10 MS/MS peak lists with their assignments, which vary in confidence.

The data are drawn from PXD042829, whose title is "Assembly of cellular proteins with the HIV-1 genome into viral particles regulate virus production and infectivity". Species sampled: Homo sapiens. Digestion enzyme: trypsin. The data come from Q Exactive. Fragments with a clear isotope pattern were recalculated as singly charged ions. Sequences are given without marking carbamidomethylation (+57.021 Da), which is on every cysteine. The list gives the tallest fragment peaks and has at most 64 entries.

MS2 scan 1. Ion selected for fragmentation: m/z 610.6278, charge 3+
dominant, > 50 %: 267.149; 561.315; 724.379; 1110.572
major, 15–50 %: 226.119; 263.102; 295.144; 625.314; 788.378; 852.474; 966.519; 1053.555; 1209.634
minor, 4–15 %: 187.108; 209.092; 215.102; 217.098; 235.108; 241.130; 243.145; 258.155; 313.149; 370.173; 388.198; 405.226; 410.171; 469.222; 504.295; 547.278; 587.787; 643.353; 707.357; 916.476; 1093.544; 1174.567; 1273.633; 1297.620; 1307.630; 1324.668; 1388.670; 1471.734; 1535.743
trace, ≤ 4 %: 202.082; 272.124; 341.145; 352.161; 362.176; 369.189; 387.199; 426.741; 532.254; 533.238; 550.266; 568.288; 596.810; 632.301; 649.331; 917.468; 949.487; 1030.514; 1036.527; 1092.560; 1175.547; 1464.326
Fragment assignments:
258.16  y2-CH4SO
267.15  a2
272.12  DVG internal
295.14  b2
387.20  GSNK internal
405.23  y3-CH4SO
410.17  FFD internal
469.22  y3
504.30  y4-CH4SO
550.27  y9-H2O++
561.32  y5-CH4SO
568.29  y4
587.79  y10++
625.31  y5
724.38  y6-CH4SO
788.38  y6
852.47  y7-CH4SO
916.48  y7
966.52  y8-CH4SO
1030.51  y8
1053.56  y9-CH4SO
1110.57  y10-CH4SO
1174.57  y10
1209.63  y11-CH4SO
1273.63  y11
1324.67  y12-CH4SO
1388.67  y12
1471.73  y13-CH4SO
1535.74  y13
Call: FFFDVGSNKYGVFM(ox)R (high, 99%)
Formula: C87H120N20O22S; Calculated monoisotopic mass: 1828.8607 Da; Protein match: Transcriptional activator protein Pur-alpha (PURA, Q00577); Protein positions: 231-245; Organism: Homo sapiens

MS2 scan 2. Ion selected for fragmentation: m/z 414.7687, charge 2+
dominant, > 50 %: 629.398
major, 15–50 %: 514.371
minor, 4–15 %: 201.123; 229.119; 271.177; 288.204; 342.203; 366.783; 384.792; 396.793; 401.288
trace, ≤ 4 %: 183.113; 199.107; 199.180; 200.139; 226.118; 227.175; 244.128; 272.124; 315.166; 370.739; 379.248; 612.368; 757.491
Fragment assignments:
183.11  b2-NH3
199.18  LI-CO internal
200.14  b2
201.12  DL-CO internal
227.18  LI internal
229.12  DL internal
244.13  KD internal
271.18  y2-NH3
288.20  y2
315.17  b3
342.20  DLI internal
370.74  y6-NH3++
379.25  y6++
401.29  y3
514.37  y4
612.37  y5-NH3
629.40  y5
757.49  y6
Call: AKDLILR (high, 99%)
Formula: C37H69N11O10; Calculated monoisotopic mass: 827.5229 Da

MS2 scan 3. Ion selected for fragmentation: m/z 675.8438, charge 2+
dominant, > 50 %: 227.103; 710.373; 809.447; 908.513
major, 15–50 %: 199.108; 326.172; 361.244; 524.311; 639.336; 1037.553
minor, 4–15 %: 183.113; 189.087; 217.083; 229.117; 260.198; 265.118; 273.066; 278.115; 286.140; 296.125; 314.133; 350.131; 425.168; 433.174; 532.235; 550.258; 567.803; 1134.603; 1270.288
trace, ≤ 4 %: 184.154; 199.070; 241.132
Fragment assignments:
189.09  a2
199.07  b2-H2O
217.08  b2
260.20  y2
286.14  a3
296.13  b3-H2O
314.13  b3
567.80  y10++
1037.55  y9
1134.60  y10
Call: ESPVTDIDSFIK (fairly high, 90%)
Formula: C60H95N13O22; Calculated monoisotopic mass: 1349.6715 Da; Protein match: PDZ domain-containing protein 2 (PDZD2, O15018); Protein positions: 1421-1432; Organism: Homo sapiens

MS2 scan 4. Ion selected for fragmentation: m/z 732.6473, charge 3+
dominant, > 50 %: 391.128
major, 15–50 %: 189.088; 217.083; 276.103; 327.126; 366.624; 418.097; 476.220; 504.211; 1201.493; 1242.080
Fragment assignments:
217.08  y2-H2O
276.10  b2
391.13  b3
476.22  a4
504.21  b4
Call: M(ox)QDIPEETESRDGEAVASES (low, 60%); else something unlisted (low, 40%)

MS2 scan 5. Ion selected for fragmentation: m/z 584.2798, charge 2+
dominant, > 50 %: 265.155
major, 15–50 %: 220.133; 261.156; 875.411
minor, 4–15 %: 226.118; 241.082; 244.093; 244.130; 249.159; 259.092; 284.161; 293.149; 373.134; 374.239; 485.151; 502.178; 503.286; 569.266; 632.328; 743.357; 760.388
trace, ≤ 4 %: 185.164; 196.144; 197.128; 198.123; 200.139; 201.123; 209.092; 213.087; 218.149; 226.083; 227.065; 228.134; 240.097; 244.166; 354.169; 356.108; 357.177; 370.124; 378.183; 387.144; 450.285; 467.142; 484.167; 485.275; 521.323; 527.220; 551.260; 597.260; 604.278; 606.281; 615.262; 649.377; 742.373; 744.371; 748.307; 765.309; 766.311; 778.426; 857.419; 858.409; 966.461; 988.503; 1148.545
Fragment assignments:
241.08  b2-H2O
244.13  y2-NH3
259.09  b2
261.16  y2
374.24  y3
778.43  y6
Call: EEMM(ox)RTLNK (fairly high, 85%); else something unlisted (very low, 15%)
Formula: C46H82N14O17S2; Calculated monoisotopic mass: 1166.5424 Da; Protein match: Disheveled-associated activator of morphogenesis 2 (DAAM2, Q86T65); Protein positions: 477-485; Organism: Homo sapiens

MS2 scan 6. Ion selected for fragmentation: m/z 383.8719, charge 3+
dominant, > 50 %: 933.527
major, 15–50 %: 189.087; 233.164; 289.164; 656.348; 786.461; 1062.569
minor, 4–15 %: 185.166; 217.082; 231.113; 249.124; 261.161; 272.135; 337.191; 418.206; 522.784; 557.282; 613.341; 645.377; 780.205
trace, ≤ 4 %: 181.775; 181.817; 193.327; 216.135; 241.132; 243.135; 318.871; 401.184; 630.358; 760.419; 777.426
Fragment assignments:
189.09  a2
217.08  b2
233.16  FL-CO internal
261.16  FL internal
272.14  y2-NH3
289.16  y2
337.19  y5++
418.21  y3
522.78  y8-H2O++
557.28  y4-NH3
656.35  y5-NH3
786.46  y6
933.53  y7
1062.57  y8
Call: SEFLVRENR (high, 99%)
Formula: C49H80N16O16; Calculated monoisotopic mass: 1148.5938 Da

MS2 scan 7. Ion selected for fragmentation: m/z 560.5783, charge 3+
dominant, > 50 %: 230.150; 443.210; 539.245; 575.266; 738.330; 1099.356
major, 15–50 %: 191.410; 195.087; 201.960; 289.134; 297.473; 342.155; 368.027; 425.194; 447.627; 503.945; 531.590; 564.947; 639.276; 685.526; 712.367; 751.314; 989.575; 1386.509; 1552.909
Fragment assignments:
230.15  y2-CH4SO
342.16  b3
425.19  b4-H2O
443.21  b4
539.25  prec-CH4SO+++
575.27  y5-CH4SO
639.28  y5
738.33  y11++
Call: FGHTFCKYSEEM(ox)K (fairly high, 90%)
Formula: C74H106N18O23S2; Calculated monoisotopic mass: 1678.7120 Da; Protein match: Transcriptional activator protein Pur-alpha (PURA, Q00577); Protein positions: 267-279; Organism: Homo sapiens

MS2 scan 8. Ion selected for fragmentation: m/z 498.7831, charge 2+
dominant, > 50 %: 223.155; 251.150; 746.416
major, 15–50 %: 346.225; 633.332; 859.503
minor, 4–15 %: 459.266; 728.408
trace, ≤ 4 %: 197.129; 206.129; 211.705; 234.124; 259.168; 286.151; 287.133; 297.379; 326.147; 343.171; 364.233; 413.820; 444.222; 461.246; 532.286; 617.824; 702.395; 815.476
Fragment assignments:
223.16  a2
251.15  b2
286.15  y2-NH3
287.13  TGQ internal
343.17  y3-NH3
346.23  b3-H2O
364.23  b3
444.22  y4-NH3
461.25  y4
532.29  y5
633.33  y6
728.41  y7-H2O
746.42  y7
859.50  y8
Call: HLITATGQR (high, 99%)
Formula: C42H73N15O13; Calculated monoisotopic mass: 995.5512 Da; Protein match: T cell receptor beta variable 9 (TRBV9, A0A0B4J1U6); Protein positions: 29-37; Organism: Homo sapiens

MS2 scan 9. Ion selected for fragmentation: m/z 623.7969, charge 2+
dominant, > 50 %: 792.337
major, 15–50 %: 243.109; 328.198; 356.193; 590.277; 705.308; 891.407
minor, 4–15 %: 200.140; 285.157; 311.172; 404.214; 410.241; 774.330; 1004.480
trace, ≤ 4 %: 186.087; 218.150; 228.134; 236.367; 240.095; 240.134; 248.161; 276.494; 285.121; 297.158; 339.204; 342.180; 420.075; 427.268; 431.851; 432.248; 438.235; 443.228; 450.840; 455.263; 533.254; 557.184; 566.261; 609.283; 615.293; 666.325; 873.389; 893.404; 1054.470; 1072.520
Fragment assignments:
200.14  NL-CO internal
228.13  NL internal
243.11  b2
328.20  a3
356.19  b3
427.27  a4
438.24  b4-NH3
455.26  b4
615.29  b5
774.33  y6-H2O
792.34  y6
873.39  y7-H2O
891.41  y7
1004.48  y8
1054.47  b9-H2O
Call: QNLVCNEDVR (medium, 75%); else something unlisted (very low, 25%)

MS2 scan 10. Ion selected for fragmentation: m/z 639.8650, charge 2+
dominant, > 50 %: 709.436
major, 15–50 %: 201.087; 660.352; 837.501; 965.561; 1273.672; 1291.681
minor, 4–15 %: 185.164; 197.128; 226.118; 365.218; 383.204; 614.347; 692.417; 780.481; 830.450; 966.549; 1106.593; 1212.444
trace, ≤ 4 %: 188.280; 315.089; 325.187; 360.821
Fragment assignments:
201.09  b2
226.12  GAP internal
692.42  y7-NH3
709.44  y7
780.48  y8
837.50  y9
965.56  y11
Call: AELGAGAPPAVVAR (fairly high, 90%)
Formula: C56H95N17O17; Calculated monoisotopic mass: 1277.7092 Da; Protein match: MAP7 domain-containing protein 1 (MAP7D1, Q3KQU3); Protein positions: 7-20; Organism: Homo sapiens